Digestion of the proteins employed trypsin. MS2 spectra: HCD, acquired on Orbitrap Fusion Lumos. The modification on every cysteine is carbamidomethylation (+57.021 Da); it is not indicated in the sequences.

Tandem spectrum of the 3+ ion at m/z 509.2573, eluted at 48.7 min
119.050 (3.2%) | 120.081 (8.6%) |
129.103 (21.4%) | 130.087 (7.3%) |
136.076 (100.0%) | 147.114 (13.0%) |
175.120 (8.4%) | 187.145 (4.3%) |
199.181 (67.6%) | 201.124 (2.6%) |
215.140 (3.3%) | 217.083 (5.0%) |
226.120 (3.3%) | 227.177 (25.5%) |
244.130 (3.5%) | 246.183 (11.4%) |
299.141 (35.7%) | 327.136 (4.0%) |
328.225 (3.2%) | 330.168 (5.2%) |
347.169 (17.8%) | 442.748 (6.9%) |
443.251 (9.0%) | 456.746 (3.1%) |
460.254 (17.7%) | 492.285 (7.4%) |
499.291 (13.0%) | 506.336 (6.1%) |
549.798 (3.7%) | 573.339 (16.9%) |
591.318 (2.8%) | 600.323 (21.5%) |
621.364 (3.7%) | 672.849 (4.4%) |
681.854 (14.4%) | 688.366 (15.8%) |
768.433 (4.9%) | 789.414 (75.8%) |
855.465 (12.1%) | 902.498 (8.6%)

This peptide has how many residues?
Residues: 12.

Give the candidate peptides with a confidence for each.
YYTDKSFDFIVK 0.99

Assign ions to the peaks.
147.114 y1
246.183 y2
506.336 y4
621.364 y5
768.433 y6
855.465 y7
492.285 y8^2+
549.798 y9^2+
600.323 y10^2+
681.854 y11^2+
327.136 b2
129.103 y1-H2O
130.087 y1-NH3
591.318 y10-H2O^2+
672.849 y11-H2O^2+
299.141 a2
217.083 internal TD
244.130 internal DK
120.081 immonium F
136.076 immonium Y

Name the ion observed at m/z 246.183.
Peak at m/z 246.183, assigned y2: the last 2 residues (VK), charge 1+.

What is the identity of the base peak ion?
What appears at m/z 136.076 is immonium Y, namely the immonium ion of tyrosine.

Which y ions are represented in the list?
y1, y2, y4, y5, y6, y7, y8, y9, y10 and y11.